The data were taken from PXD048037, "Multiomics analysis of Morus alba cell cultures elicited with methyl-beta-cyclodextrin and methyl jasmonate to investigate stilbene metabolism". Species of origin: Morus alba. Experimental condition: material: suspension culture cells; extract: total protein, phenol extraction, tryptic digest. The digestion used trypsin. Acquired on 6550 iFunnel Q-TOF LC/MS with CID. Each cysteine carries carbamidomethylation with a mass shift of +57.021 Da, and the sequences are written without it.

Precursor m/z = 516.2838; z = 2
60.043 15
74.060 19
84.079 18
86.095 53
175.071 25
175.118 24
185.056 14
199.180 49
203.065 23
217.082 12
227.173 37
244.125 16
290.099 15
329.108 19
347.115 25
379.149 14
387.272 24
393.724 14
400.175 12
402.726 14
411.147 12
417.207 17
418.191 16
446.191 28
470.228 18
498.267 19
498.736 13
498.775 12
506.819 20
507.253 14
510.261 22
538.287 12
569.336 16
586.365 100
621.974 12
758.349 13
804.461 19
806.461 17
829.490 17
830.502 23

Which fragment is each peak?
175.118 is y1+; 387.272 is y3+; 586.365 is y5+; 829.490 is y8+; 203.065 is b2+; 290.099 is b3+; 347.115 is b4+; 446.191 is b5+; 569.336 is y5-NH3+; 185.056 is b2-H2O+; 329.108 is b4-H2O+; 175.071 is a2+; 418.191 is a5+; 86.095 is imm. L/I

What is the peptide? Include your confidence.
1. DSSGVAQLVR (0.90)

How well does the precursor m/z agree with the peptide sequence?
Against the calculated m/z of 516.2776, the error is +11.9 ppm.

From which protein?
EF-hand domain-containing protein (L484_024582, W9S6W9, Morus notabilis), residues 229 to 238.

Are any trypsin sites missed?
No missed cleavages.